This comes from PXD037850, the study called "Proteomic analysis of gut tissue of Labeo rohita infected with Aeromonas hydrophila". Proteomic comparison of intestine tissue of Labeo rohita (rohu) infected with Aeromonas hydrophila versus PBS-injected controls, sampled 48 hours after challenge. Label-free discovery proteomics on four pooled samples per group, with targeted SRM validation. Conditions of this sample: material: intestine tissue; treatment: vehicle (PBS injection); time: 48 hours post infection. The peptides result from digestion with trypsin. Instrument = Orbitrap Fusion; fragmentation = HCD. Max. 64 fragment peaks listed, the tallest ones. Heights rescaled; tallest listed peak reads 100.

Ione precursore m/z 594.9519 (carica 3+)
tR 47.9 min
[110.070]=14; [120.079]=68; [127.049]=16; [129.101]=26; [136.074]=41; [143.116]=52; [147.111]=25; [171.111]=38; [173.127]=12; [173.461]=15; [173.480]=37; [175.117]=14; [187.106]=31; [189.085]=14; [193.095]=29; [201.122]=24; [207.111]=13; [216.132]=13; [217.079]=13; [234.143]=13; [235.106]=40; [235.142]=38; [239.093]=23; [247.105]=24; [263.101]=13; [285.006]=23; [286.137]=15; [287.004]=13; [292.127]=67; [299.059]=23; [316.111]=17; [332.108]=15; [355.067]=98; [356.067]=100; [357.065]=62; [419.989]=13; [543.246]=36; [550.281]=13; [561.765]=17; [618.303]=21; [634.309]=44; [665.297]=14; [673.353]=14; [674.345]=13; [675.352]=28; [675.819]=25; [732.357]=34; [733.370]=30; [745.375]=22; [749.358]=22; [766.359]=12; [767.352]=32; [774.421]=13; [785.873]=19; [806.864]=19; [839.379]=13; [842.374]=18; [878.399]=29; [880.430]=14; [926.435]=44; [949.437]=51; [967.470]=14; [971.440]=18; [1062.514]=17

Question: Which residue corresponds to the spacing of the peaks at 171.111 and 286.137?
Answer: For a gap of 115.026, the match is aspartate (D), with residue mass 115.027.

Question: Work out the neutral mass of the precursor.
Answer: 1781.834 Da, obtained as 3 × (m/z − 1.00728).

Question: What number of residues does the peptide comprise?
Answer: 16 residues.

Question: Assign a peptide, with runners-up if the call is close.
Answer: VADFSSNLAEEEEKSK, 0.99

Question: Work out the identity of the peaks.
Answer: 147.111 y1, 234.143 y2, 749.358 y6, 878.399 y7, 949.437 y8, 1062.514 y9, 675.819 y12^2+, 806.864 y14^2+, 842.374 y15^2+, 171.111 b2, 286.137 b3, 129.101 y1-H2O, 216.132 y2-H2O, 143.116 a2, 120.079 imm. F

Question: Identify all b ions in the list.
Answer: b2 and b3.